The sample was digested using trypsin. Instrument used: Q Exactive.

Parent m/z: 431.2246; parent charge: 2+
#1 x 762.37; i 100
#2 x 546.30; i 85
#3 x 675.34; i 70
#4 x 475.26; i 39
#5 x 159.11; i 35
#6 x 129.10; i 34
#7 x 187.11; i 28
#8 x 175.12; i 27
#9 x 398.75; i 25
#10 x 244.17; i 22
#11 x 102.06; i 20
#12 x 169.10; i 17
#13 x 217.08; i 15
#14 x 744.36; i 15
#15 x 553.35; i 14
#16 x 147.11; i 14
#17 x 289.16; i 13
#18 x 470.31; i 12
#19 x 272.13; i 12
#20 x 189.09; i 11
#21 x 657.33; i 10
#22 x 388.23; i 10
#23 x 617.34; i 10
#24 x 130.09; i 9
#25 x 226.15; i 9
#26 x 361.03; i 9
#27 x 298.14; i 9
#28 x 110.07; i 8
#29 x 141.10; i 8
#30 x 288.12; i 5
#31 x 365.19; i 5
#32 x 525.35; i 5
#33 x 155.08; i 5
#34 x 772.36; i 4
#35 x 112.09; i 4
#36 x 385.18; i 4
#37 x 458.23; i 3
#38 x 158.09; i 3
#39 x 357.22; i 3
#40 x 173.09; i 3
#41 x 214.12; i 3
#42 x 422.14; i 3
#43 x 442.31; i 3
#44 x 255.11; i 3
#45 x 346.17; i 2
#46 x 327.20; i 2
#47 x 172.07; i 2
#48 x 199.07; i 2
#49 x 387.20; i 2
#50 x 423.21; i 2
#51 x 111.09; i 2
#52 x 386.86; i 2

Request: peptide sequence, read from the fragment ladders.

Precursor m/z = 431.2246, charge = 2+, neutral mass = 860.435 Da.

Beginning at water plus a proton (19.018), read the y ions from the C-terminus:
y1 175.12: +156.10 = R
y2 289.16: +114.04 = N
y3 388.23: +99.07 = V
y4 475.26: +87.03 = S
y5 546.30: +71.04 = A
y6 675.34: +129.04 = E
y7 762.37: +87.03 = S
Mass difference, last y ion to MH+: 99.07 = V

Assigned peptide VSEASVNR, theoretical mass 860.435 Da.

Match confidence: high, 99%
Peak assignments:
- 762.37: y7+
- 546.30: y5+
- 675.34: y6+
- 475.26: y4+
- 159.11: a2+
- 187.11: b2+
- 175.12: y1+
- 102.06: imm(E)
- 169.10: b2-H2O+
- 217.08: int. SE
- 744.36: y7-H2O+
- 289.16: y2+
- 272.13: y2-NH3+
- 189.09: int. SE-CO
- 657.33: y6-H2O+
- 388.23: y3+
- 298.14: b3-H2O+
- 288.12: int. SEA
- 112.09: imm(R-NH3)
- 458.23: y4-NH3+
- 158.09: y1-NH3+
- 214.12: int. VN
- 199.07: int. SE-H2O